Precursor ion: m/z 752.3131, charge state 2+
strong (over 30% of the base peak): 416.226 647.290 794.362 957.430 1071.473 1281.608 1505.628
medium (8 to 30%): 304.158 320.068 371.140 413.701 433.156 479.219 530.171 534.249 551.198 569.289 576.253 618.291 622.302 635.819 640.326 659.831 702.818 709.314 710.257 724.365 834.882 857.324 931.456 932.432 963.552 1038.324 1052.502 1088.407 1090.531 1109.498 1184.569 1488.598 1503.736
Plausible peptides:
  C(cys)PLNYFAC(cam)PSGR: probable
Modified residues: cysteinylation on C1 and carbamidomethylation on C8
Chemical formula: C63H94N18O19S3
Calculated mass: 1502.6105 Da
Precursor mass error: +0.8 ppm
Intensity explained: 56%
Species: Homo sapiens
Neutral mass: 1502.612 Da
Stretches of unproven order: P9-R12
Peak labels:
* 416.23 = y4
* 576.25 = y5 +C(cam)
* 647.29 = y6 +A
* 794.36 = y7 +F
* 957.43 = y8 +Y
* 479.22 = y8^2
* 1071.47 = y9 +N
* 1184.57 = y10 +L
* 1281.61 = y11 +P
* 320.07 = b2 +C(cys)P
* 433.16 = b3 +L
* 710.26 = b5 +NY
* 857.32 = b6 +F
* 1088.41 = b8 +AC(cam)
* 530.17 = b4-NH3

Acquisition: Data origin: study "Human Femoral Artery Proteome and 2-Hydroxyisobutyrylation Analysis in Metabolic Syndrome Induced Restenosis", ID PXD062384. This one is from Homo sapiens. Enzyme used for proteolysis: trypsin. The mass spectrometer used for acquisition was timsTOF Pro. Multiply charged fragments may be listed at their singly charged m/z, since the data were charge-deconvoluted.